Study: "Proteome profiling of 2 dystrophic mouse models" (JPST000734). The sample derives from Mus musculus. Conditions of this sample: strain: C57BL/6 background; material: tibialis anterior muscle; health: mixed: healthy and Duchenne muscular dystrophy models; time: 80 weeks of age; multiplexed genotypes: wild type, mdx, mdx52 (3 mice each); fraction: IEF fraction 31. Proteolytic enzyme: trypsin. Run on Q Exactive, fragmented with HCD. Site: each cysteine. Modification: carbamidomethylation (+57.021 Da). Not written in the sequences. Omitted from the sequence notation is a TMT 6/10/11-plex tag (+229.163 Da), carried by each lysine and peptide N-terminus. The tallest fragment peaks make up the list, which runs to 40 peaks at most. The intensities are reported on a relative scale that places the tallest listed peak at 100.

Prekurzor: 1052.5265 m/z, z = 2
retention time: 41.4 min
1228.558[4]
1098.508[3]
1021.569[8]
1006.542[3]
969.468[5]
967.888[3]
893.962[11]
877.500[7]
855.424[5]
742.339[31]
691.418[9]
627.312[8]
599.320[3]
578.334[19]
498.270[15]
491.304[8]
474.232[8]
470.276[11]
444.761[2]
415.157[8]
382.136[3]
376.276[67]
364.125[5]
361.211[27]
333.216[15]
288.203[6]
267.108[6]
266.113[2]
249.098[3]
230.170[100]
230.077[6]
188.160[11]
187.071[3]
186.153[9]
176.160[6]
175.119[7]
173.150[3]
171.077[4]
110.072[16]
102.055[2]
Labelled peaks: intact tag (230.170), y1 (376.276), b4 (742.339), b1 (361.211), y3 (578.334), immonium H (110.072), b2 (498.270), a1 (333.216), a2 (470.276), y4 (691.418), b3 (627.312), y2 (491.304), y5 (877.500), internal HE (267.108), b6 (969.468), b5 (855.424), internal HED-H2O (364.125), y6 (1006.542), internal HE-H2O (249.098), internal HED (382.136), b7 (1098.508), a3 (599.320), immonium E (102.055)
Leading candidate: MHEDINEEWISDK
How sure: very strong, 99%
Alternatives: nothing close
PTMs: only the fixed ones | Mass error: +1.7 ppm | Bond coverage: 12 of 12 | Source protein: NADH-ubiquinone oxidoreductase 75 kDa subunit, mitochondrial (Ndufs1, Q91VD9) | Organism: Mus musculus | Residues whose order the peaks leave open: none